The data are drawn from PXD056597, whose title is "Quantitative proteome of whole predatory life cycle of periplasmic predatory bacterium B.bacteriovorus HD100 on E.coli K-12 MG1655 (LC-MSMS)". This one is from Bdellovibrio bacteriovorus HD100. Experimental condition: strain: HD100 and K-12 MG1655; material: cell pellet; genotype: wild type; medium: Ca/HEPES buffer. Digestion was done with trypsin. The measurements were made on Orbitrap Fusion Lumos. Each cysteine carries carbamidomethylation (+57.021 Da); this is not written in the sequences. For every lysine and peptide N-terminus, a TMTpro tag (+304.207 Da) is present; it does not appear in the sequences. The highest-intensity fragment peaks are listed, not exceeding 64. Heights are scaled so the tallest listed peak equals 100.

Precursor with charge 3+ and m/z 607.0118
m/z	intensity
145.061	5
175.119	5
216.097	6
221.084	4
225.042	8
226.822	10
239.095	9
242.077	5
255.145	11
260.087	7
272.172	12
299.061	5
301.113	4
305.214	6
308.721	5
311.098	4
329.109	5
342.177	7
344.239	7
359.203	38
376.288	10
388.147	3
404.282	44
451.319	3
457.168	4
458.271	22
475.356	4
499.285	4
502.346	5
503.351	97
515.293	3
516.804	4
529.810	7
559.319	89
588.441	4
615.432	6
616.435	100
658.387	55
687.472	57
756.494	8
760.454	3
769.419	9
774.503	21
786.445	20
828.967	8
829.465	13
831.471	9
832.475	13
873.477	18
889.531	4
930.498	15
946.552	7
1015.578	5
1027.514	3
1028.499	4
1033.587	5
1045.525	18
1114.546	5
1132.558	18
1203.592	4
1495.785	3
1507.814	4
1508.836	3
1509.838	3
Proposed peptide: RGNTGRSQVAEALR, 90%
Modified residues: only the fixed ones
Elemental formula: C68[13C]7H132N26[15N]2O24
Theoretical neutral mass: 1818.0145 Da
Error: -0.5 ppm
Share of listed intensity explained: 24%
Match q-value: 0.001
From protein: Chemotaxis protein (B9G79_13230, A0A1Z3NAH1)
Position in protein: 81-94
Protein's organism: Bdellovibrio bacteriovorus
Observed mass: 1818.014 Da
Fragment matches:
145.061	5	none
175.119	5	y1
216.097	6	none
221.084	4	none
225.042	8	none
226.822	10	none
239.095	9	none
242.077	5	none
255.145	11	none
260.087	7	none
272.172	12	none
299.061	5	none
301.113	4	none
305.214	6	tag ion
308.721	5	none
311.098	4	none
329.109	5	none
342.177	7	none
344.239	7	none
359.203	38	none
376.288	10	none
388.147	3	none
404.282	44	none
451.319	3	none
457.168	4	none
458.271	22	none
475.356	4	none
499.285	4	none
502.346	5	none
503.351	97	none
515.293	3	y9^2+
516.804	4	none
529.810	7	none
559.319	89	y5
588.441	4	none
615.432	6	none
616.435	100	none
658.387	55	y6
687.472	57	none
756.494	8	none
760.454	3	none
769.419	9	y7-NH3
774.503	21	none
786.445	20	y7
828.967	8	none
829.465	13	none
831.471	9	none
832.475	13	none
873.477	18	y8
889.531	4	none
930.498	15	none
946.552	7	b6
1015.578	5	b7-H2O
1027.514	3	none
1028.499	4	none
1033.587	5	b7
1045.525	18	none
1114.546	5	none
1132.558	18	none
1203.592	4	none
1495.785	3	none
1507.814	4	none
1508.836	3	none
1509.838	3	none